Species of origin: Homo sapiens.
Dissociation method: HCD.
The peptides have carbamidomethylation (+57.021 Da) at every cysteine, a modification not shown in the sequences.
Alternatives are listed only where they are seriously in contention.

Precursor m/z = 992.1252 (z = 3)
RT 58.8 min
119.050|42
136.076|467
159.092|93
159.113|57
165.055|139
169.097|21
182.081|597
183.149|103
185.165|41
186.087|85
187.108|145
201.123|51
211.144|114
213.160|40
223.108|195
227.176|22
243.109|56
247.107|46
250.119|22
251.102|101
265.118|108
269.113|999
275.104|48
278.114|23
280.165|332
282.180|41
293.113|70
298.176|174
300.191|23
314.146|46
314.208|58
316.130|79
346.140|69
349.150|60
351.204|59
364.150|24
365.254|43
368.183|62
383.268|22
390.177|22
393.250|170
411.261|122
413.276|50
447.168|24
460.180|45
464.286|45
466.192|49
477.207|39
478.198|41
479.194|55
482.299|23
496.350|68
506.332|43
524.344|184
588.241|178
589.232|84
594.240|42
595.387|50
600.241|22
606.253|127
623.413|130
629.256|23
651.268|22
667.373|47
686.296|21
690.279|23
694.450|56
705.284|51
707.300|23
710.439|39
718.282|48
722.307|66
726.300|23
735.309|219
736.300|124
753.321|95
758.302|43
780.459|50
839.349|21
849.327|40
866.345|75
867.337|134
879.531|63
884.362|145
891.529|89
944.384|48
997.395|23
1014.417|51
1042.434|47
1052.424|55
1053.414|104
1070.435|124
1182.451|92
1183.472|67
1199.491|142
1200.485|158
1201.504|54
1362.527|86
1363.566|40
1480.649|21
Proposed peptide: EYANQFMWEYSTNYGQAPLSLLVSY [confident]
Modified residues: none
Calculated monoisotopic mass: 2973.3531 Da
Matched intensity: 77%
Bonds covered: 12 of 24
Source protein: Vitamin D-binding protein (GC, P02774)
Taxon: Homo sapiens
Precursor neutral mass: 2973.354 Da
Stretches of unproven order: E1-Y2, Y10-A17, P18-L22
Fragment ions: Imm-Y (136.076), Imm-W (159.092), int VS-CO (159.113), int AP (169.097), y1 (182.081), int PL-CO (183.149), int LV-CO (185.165), int AN (186.087), int VS (187.108), int LS (201.123), int PL (211.144), int LV (213.160), int LL (227.176), int NQ (243.109), int NY-CO (250.119), y2-H2O (251.102), a2 (265.118), y2 (269.113), b2-H2O (275.104), int NY (278.114), int PLS-H2O (280.165), int APL (282.180), b2 (293.113), int PLS (298.176), int LVS (300.191), int ANQ (314.146), int LSL (314.208), int WE (316.130), b3-H2O (346.140), int YAN (349.150), b3 (364.150), y3 (368.183), int NQF (390.177), int PLSL (411.261), int SLLV (413.276), int MWE (447.168), b4-H2O (460.180), int YSTN (466.192), int YANQ (477.207), b4 (478.198), int WEY (479.194), int PLSLL (524.344), b5-H2O (588.241), b5-NH3 (589.232), int FMWE (594.240), b5 (606.253), int PLSLLV (623.413), b6-H2O (735.309), b6-NH3 (736.300), b6 (753.321), b7-H2O (866.345), b7-NH3 (867.337), b7 (884.362), y8 (891.529), b8-H2O (1052.424), b8-NH3 (1053.414), b8 (1070.435), b9-NH3 (1182.451), b9 (1199.491), b9 13C (1200.485)